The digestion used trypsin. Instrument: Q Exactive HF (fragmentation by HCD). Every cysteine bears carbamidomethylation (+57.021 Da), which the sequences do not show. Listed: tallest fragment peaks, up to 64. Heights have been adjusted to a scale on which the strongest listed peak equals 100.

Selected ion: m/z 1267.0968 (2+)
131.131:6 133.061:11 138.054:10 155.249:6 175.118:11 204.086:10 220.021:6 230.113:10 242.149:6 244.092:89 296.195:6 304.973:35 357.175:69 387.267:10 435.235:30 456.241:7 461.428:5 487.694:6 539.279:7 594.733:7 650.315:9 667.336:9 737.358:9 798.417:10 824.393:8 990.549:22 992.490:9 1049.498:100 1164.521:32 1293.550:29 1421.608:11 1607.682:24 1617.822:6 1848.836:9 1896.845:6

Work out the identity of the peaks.
y1 175.118 | y3 435.235 | y5 650.315 | y6 737.358 | y7 824.393 | y9 992.490 | y10 1049.498 | y11 1164.521 | y12 1293.550 | y13 1421.608 | y14 1607.682 | y16 1848.836 | b2 244.092 | b3 357.175 | b4 456.241 | b7 798.417 | b5-H2O 539.279 | b6-H2O 667.336 | int. TQ 230.113 | int. QL 242.149

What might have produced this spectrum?
DQLVTQLQWQEN[Deamidated]GPASSNTPYR - 99%

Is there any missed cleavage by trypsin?
None present.

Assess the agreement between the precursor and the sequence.
From the calculated m/z, 1267.1013, an error of -3.6 ppm follows.